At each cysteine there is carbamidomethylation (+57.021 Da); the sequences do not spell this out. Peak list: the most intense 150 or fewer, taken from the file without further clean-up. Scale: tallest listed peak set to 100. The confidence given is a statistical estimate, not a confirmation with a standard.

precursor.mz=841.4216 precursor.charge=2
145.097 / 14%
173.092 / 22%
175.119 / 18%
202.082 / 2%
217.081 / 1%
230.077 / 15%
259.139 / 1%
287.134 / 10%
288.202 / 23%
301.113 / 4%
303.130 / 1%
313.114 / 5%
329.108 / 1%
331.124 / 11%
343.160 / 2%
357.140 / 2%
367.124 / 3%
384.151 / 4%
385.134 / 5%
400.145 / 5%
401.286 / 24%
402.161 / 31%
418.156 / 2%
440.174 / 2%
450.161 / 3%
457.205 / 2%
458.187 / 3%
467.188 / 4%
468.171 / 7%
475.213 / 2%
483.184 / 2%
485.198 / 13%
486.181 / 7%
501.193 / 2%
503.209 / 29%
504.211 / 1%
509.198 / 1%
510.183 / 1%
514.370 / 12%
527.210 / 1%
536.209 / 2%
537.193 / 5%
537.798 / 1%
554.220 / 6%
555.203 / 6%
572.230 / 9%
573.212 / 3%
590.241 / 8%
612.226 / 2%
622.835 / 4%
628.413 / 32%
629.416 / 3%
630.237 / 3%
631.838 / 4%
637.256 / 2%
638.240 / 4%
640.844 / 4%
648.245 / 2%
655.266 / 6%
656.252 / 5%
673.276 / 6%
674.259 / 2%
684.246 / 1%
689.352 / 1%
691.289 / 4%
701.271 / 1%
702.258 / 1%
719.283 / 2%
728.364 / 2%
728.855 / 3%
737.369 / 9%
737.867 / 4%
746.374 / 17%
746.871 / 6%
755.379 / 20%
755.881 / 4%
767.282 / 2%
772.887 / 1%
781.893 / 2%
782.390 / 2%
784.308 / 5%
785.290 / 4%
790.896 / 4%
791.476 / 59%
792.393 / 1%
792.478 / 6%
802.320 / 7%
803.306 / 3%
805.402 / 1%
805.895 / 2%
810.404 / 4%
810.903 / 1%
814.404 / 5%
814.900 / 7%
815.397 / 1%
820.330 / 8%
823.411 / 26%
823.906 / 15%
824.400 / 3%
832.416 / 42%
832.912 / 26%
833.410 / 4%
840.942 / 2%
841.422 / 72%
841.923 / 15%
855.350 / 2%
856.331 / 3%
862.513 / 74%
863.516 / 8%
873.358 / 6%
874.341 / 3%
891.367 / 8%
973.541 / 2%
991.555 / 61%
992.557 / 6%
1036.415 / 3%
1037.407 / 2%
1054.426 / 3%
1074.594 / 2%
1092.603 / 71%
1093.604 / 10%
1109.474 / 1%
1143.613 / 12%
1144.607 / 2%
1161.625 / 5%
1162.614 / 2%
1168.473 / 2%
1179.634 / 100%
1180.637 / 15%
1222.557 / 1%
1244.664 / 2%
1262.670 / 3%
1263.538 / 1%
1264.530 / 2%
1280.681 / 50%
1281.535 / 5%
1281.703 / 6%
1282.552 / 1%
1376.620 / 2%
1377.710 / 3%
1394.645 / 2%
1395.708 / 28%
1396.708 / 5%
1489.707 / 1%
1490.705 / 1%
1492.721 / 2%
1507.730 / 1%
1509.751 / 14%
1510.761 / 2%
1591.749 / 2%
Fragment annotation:
* 175.12 = y1
* 288.20 = y2
* 401.29 = y3
* 514.37 = y4
* 628.41 = y5
* 791.48 = y6
* 862.51 = y7
* 991.56 = y8
* 1092.60 = y9
* 1179.63 = y10
* 1280.68 = y11
* 640.84 = y11++
* 1395.71 = y12
* 1509.75 = y13
* 755.38 = y13++
* 790.90 = y14++
* 173.09 = b2
* 287.13 = b3
* 402.16 = b4
* 503.21 = b5
* 590.24 = b6
* 691.29 = b7
* 820.33 = b8
* 891.37 = b9
* 1054.43 = b10
* 1168.47 = b11
* 1394.65 = b13
* 1507.73 = b14
* 973.54 = y8-H2O
* 1074.59 = y9-H2O
* 537.80 = y9-H2O++
* 1161.63 = y10-H2O
* 1162.61 = y10-NH3
* 1262.67 = y11-H2O
* 631.84 = y11-H2O++
* 689.35 = y12-H2O++
* 1492.72 = y13-NH3
* 746.37 = y13-H2O++
* 781.89 = y14-H2O++
* 384.15 = b4-H2O
* 385.13 = b4-NH3
* 485.20 = b5-H2O
* 486.18 = b5-NH3
* 572.23 = b6-H2O
* 573.21 = b6-NH3
* 673.28 = b7-H2O
* 674.26 = b7-NH3
* 802.32 = b8-H2O
* 803.31 = b8-NH3
* 873.36 = b9-H2O
* 874.34 = b9-NH3
* 1036.42 = b10-H2O
* 1263.54 = b12-H2O
* 1264.53 = b12-NH3
* 1376.62 = b13-H2O
* 1489.71 = b14-H2O
* 145.10 = a2
* 259.14 = a3
* 475.21 = a5
* 832.42 = precursor-H2O++
* 841.42 = precursor++
* 202.08 = ND-CO internal
* 217.08 = DT internal
* 230.08 = ND internal
* 301.11 = AND internal
* 313.11 = NDT-H2O internal
* 331.12 = NDT internal
* 418.16 = NDTS internal
* 504.21 = b5 iso1
* 629.42 = y5 iso1
* 746.87 = y13-H2O++ iso1
* 755.88 = y13++ iso1
* 782.39 = y14-H2O++ iso1
* 792.48 = y6 iso1
* 832.91 = precursor-H2O++ iso1
* 833.41 = precursor-H2O++ iso2
* 841.92 = precursor++ iso1
* 863.52 = y7 iso1
* 992.56 = y8 iso1
* 1093.60 = y9 iso1
* 1180.64 = y10 iso1
* 1396.71 = y12 iso1
* 1490.71 = b14-H2O iso1
* 1510.76 = y13 iso1
Rank 1: TANDTSTEAYNLLLR [secure]
Mods: none | Calculated mass: 1680.8319 Da | Explained intensity: 83% | Bonds covered: 14 of 14 | Measured neutral mass: 1680.829 Da

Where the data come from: Conditions of this sample: run type: standard. These are HCD spectra. The peptides are synthetic standards.